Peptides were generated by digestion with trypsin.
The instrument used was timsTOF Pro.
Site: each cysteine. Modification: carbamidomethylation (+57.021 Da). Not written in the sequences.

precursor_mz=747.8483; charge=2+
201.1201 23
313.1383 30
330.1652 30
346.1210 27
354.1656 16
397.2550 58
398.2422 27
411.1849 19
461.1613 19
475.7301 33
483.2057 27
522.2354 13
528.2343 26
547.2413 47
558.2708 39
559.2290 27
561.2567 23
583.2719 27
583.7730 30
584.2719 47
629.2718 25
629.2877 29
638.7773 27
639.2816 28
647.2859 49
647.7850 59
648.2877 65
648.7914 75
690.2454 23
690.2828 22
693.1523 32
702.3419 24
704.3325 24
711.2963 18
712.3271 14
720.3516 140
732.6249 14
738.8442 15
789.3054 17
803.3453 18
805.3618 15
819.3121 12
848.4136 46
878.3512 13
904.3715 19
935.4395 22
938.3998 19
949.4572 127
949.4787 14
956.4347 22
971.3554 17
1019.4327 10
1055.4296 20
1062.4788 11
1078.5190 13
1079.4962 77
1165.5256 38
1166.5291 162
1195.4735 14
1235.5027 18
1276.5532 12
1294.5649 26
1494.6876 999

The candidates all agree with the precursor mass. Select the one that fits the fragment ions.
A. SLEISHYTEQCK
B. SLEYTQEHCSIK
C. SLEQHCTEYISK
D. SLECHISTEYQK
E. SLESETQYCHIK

Candidate E, SLESETQYCHIK. Matched b and y ions stand at 8 for A, 8 for B, 7 for C, 7 for D and 15 for E.

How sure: high, 99%
Fragment assignments:
- b2, 201.1201
- b3, 330.1652
- internal-ESE, 346.1210
- y3, 397.2550
- internal-YCH, 461.1613
- b5-H2O, 528.2343
- y9 2+, 583.2719
- y9 2+ M+1, 583.7730
- b6-H2O, 629.2718
- y10-H2O 2+, 638.7773
- y10-NH3 2+, 639.2816
- b6, 647.2859
- y10 2+, 647.7850
- y10 2+ M+1, 648.2877
- y10 2+ M+2, 648.7914
- y11 2+, 704.3325
- y5, 720.3516
- p-H2O 2+, 738.8442
- y6, 848.4136
- b8, 938.3998
- y7, 949.4572
- y8, 1078.5190
- y9, 1165.5256
- b10, 1235.5027
- y10-H2O, 1276.5532
- y10, 1294.5649
- p, 1494.6876